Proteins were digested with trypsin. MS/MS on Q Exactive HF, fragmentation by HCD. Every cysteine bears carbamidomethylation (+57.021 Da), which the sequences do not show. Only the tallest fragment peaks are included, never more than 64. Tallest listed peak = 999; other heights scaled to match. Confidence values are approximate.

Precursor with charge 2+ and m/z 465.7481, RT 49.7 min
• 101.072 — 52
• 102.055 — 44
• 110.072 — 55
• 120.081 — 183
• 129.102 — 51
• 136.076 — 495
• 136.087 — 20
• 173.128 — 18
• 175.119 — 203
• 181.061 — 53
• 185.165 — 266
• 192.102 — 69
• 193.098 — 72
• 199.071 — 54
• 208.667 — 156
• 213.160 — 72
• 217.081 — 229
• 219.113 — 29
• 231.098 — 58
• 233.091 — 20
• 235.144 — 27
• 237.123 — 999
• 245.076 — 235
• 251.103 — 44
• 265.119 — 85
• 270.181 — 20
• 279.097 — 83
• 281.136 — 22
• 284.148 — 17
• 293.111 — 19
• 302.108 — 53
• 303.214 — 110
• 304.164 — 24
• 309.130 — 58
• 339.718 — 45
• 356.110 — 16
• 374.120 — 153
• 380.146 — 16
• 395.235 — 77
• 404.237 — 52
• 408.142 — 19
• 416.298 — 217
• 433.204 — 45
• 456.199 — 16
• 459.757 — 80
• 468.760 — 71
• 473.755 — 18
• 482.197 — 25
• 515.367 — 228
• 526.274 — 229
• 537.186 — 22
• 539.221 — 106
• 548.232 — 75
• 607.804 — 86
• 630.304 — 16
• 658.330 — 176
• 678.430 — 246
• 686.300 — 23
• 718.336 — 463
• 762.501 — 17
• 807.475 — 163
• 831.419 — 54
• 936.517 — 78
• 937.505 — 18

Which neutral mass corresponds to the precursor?
929.482 Da. Working: subtract the proton mass 1.00728 from the m/z, then multiply by 2.

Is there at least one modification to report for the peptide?
No modifications to list.

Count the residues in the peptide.
8 amino acid residues.

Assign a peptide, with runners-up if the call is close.
#1 VLGIDEER | very high, 99%

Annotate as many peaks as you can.
| m/z | ion |
|---|---|
| 102.055 | imm(E) |
| 175.119 | y1 |
| 185.165 | a2 |
| 213.160 | b2 |
| 270.181 | b3 |
| 304.164 | y2 |
| 433.204 | y3 |
| 548.232 | y4 |
| 718.336 | y6 |
| 831.419 | y7 |

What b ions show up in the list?
b2 and b3.

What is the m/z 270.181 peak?
m/z 270.181 is b3: the first 3 residues (VLG), charge 1+.